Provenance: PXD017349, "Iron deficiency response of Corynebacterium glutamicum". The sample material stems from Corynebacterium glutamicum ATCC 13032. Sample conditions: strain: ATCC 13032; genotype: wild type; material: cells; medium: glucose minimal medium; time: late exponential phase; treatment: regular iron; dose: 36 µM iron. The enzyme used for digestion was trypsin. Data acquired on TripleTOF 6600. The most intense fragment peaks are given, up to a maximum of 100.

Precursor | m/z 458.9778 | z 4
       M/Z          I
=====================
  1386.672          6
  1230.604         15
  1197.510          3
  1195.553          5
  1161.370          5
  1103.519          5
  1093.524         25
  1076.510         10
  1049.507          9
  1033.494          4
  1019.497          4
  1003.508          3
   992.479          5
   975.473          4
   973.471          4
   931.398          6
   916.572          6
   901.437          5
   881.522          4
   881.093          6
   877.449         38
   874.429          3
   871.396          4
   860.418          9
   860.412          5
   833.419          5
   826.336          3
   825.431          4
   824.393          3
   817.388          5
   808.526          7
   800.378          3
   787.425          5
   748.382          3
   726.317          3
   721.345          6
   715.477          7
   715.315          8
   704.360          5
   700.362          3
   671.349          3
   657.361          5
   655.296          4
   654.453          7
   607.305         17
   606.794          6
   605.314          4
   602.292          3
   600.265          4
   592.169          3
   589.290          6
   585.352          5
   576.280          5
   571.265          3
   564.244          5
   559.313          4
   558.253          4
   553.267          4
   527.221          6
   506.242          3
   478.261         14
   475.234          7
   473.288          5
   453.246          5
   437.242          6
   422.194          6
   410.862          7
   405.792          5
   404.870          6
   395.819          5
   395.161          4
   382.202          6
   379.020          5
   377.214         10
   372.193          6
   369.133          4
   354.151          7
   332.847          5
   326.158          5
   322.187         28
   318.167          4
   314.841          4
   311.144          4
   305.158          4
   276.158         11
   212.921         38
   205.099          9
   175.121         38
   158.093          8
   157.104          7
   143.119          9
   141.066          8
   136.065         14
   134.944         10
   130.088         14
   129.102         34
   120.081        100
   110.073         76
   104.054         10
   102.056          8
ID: EGLFGVHTDNRETTTR - 0.99
Modified residues: none; Formula: C76H121N25O28; Calculated mass: 1831.8813 Da; Explained intensity: 43%; Cleavages seen: 10 of 15; Source protein: Beta sliding clamp (Cgl0003, Q8NUD6); Residues: 232-247; Taxon: Corynebacterium glutamicum; Observed mass: 1831.882 Da; Order taken from the database: E1-F4, G5-V6
Assigned peaks: 175.121 -> y1 +R, 377.214 -> y3 +TT, 478.261 -> y4 +T, 607.305 -> y5 +E, 382.202 -> y6++ +R, 877.449 -> y7 +N, 992.479 -> y8 +D, 1093.524 -> y9 +T, 410.862 -> y10+++ +H, 1386.672 -> y12 +GV, 158.093 -> y1-NH3, 589.290 -> y5-H2O, 860.418 -> y7-NH3, 1076.510 -> y9-NH3, 606.794 -> y10-H2O++, 102.056 -> a1, 205.099 -> internal FG, 110.073 -> immonium H, 120.081 -> immonium F